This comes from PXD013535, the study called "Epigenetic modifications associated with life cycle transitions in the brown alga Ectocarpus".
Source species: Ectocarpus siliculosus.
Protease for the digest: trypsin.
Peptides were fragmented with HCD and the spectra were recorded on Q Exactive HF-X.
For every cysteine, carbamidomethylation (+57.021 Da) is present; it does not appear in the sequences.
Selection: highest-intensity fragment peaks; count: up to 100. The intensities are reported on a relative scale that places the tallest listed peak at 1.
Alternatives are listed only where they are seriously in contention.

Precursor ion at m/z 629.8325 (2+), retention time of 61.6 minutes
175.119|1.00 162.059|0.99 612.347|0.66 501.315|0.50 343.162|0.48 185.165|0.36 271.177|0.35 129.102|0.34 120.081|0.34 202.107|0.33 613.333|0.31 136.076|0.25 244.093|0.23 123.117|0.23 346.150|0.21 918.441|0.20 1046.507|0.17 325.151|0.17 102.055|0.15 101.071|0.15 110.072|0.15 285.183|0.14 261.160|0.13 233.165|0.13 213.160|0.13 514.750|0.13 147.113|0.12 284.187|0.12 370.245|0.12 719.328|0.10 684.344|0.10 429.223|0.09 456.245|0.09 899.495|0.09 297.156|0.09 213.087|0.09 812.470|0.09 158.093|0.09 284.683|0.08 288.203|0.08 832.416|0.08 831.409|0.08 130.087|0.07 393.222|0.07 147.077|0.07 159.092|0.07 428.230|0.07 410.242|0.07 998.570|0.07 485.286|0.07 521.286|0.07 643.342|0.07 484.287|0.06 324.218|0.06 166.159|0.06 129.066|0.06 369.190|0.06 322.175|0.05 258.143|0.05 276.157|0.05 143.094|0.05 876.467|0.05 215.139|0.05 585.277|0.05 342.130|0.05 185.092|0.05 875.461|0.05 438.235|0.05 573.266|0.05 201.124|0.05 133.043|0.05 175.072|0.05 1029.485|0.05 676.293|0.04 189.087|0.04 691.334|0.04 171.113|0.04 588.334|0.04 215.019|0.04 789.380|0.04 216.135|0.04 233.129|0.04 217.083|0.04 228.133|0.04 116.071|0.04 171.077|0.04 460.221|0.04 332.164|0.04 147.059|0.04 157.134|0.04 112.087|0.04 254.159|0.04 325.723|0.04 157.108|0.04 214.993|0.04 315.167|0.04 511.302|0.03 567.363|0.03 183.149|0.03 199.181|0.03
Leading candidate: LVQSFYQFAR - 99%
Modifications: none
Calculated monoisotopic mass: 1257.6506 Da
Precursor error: -0.1 ppm
Cleavages seen: 7 of 9
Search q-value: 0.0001
Protein: Longin domain-containing protein (Esi_0021_0083, D7FR58)
Taxon: Ectocarpus siliculosus
Neutral mass: 1257.650 Da
Peak labels:
175.12 y1
393.22 y3
521.29 y4
684.34 y5
831.41 y6
918.44 y7
1046.51 y8
213.16 b2
157.11 y1-H2O
158.09 y1-NH3
1029.49 y8-NH3
514.75 y8-H2O^2+
410.24 b4-H2O
185.17 a2
297.16 internal-VQS-H2O
315.17 internal-VQS
101.07 imm. Q
112.09 imm. R-NH3
120.08 imm. F
136.08 imm. Y
832.42 y6 M+1